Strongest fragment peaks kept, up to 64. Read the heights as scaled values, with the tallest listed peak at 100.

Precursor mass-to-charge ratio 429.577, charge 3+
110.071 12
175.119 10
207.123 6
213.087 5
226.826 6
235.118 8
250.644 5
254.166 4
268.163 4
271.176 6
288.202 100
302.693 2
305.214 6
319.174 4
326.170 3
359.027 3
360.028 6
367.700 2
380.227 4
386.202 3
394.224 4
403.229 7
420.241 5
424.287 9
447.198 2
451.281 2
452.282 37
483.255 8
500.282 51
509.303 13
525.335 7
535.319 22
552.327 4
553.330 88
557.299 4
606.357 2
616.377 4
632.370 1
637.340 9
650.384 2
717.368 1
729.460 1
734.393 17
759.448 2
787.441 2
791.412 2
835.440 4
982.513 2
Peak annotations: 110.071 is imm(H); 175.119 is y1; 207.123 is PH-CO internal; 213.087 is PD internal; 235.118 is PH internal; 250.644 is y4++; 271.176 is y2-NH3; 288.202 is y2; 305.214 is whole tag; 319.174 is y5++; 326.170 is PDL internal; 367.700 is y6++; 386.202 is y3-NH3; 394.224 is b4++; 403.229 is y3; 424.287 is a1; 447.198 is PHPD internal; 452.282 is b1; 483.255 is y4-NH3; 500.282 is y4; 525.335 is a2; 535.319 is b2-H2O; 553.330 is b2; 632.370 is b3-H2O; 637.340 is y5; 650.384 is b3; 717.368 is y6-NH3; 734.393 is y6; 759.448 is a4; 787.441 is b4; 835.440 is y7
Likeliest peptide: [+304.2071]-FTPHPDLR
Assignment confidence: 99%
Mods: a TMTpro tag on the N-terminus
Molecular formula: C53[13C]7H92N14[15N]2O15
Explained intensity: 87%
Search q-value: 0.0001
Residues the ladder does not order: none

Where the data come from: The digesting enzyme was trypsin. Measured on Orbitrap Fusion Lumos.